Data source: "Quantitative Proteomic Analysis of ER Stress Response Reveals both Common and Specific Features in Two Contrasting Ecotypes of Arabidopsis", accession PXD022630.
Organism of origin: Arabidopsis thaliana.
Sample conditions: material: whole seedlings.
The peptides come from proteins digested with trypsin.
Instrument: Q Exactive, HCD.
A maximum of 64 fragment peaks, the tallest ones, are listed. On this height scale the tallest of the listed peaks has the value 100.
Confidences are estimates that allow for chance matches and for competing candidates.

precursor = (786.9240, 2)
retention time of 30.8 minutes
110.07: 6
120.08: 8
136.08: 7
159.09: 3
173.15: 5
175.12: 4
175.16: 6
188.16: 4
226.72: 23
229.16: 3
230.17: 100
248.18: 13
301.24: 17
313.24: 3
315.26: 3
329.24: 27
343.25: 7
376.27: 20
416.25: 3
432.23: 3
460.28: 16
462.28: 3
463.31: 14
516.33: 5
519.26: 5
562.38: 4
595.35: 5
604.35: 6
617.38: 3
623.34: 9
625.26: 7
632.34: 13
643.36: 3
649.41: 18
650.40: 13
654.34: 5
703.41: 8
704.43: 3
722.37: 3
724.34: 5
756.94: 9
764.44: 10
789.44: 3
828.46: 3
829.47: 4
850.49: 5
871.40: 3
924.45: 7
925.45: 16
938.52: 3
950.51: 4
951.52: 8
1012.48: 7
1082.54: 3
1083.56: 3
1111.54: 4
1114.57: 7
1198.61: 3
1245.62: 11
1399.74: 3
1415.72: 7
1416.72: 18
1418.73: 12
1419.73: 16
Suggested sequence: [+229.1629]-VMYWDSVSK[+229.1629] - 99%
Precursor error: -5.7 ppm
Intensity explained: 47%
Precursor neutral mass: 1571.833 Da
Peak assignments:
376.27	y1
463.31	y2
562.38	y3
649.41	y4
764.44	y5
950.51	y6
329.24	b1
460.28	b2
623.34	b3
924.45	b5
301.24	a1
595.35	a3
136.08	immonium Y
159.09	immonium W
230.17	intact tag
650.40	y4 iso1